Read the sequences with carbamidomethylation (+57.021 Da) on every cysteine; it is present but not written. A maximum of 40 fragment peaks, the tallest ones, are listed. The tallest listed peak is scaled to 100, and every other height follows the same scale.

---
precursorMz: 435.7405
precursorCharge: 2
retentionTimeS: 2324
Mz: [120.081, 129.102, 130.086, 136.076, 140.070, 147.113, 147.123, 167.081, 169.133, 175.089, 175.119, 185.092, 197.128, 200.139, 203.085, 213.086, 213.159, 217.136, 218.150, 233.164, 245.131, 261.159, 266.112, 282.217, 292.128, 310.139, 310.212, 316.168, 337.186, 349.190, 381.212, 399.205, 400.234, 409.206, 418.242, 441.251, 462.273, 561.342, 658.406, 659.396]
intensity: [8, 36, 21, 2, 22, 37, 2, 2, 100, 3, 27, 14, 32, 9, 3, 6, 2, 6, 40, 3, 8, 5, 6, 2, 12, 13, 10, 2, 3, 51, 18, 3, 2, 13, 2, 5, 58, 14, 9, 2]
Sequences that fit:
#1 [Gln->pyro-Glu]-QTPVIMAK: 0.99
Modified residues: cyclisation to pyroglutamate on the N-terminus
Chemical formula: C39H67N9O11S
Calculated monoisotopic mass: 869.4681 Da
Bond coverage: 6 of 7
From protein: Protein CIMAP1C (CIMAP1C, Q8IXM7)
Protein's organism: Homo sapiens
Precursor neutral mass: 869.466 Da
Order not shown by the fragments: Q1-T2
Fragment annotation: y1-H2O at 129.102 | y1-NH3 at 130.086 | y1 at 147.113 | int. PV-CO at 169.133 | int. MA-CO at 175.089 | a2 at 185.092 | int. PV at 197.128 | y2-H2O at 200.139 | int. MA at 203.085 | b2 at 213.086 | int. VI at 213.159 | int. IM-CO at 217.136 | y2 at 218.150 | int. IM at 245.131 | b3-H2O at 292.128 | b3 at 310.139 | int. PVI at 310.212 | int. IMA at 316.168 | y3 at 349.190 | a4 at 381.212 | b4 at 409.206 | int. PVIM at 441.251 | y4 at 462.273 | y5 at 561.342

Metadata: This one is from Homo sapiens. The enzyme used for digestion was trypsin. Fragment ions were generated by HCD.